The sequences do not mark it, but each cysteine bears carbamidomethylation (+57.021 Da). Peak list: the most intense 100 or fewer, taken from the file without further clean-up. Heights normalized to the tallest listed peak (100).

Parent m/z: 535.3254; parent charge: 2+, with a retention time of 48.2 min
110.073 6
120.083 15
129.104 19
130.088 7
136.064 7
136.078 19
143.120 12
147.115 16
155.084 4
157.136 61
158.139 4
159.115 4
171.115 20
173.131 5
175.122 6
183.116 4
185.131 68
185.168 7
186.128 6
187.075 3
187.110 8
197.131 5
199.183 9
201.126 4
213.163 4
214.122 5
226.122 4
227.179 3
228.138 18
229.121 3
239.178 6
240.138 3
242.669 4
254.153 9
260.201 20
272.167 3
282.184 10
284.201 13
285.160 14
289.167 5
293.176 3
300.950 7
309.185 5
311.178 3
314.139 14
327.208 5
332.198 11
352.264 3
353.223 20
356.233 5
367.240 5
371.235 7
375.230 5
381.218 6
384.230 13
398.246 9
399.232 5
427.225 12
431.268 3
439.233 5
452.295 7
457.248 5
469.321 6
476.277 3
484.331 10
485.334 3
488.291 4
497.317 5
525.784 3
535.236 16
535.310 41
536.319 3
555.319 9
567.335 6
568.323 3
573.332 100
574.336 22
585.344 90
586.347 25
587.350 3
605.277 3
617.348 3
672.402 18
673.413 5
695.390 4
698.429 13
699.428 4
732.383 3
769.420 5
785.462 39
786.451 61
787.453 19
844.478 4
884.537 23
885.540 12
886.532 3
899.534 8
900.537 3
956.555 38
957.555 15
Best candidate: IGINVPTDLK, 99%
Mods: none | Chemical formula: C48H84N12O15 | Monoisotopic mass: 1068.6179 Da | Mass error: +17.1 ppm | Matched intensity: 41% | Bond coverage: 9 of 9 | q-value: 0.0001
Ions assigned: 129.104 [y1-H2O]; 130.088 [y1-NH3]; 143.120 [a2]; 147.115 [y1]; 171.115 [b2]; 260.201 [y2]; 284.201 [b3]; 285.160 [int. GIN]; 311.178 [int. NVP]; 314.139 [int. PTD]; 327.208 [int. INV]; 375.230 [y3]; 381.218 [b4-NH3]; 384.230 [int. GINV]; 398.246 [b4]; 427.225 [int. PTDL]; 469.321 [a5]; 476.277 [y4]; 497.317 [b5]; 555.319 [y5-H2O]; 573.332 [y5]; 574.336 [y5 M+1]; 672.402 [y6]; 769.420 [y7-NH3]; 786.451 [y7]; 787.453 [y7 M+1]; 899.534 [y8]; 900.537 [y8 M+1]; 956.555 [y9]; 957.555 [y9 M+1]
Probably co-isolated: ALVSLPGVGQK/2 at m/z 534.83, with 185.131 [b2]; 332.198 [y3]; 371.235 [b4]; 431.268 [y4]; 488.291 [y5]; 585.344 [y6]; 698.429 [y7]; 785.462 [y8]; 884.537 [y9]

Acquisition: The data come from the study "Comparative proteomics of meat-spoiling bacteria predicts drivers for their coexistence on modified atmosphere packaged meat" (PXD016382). The protein sample was treated with trypsin for digestion. Spectra from Q Exactive HF-X, fragmentation method HCD.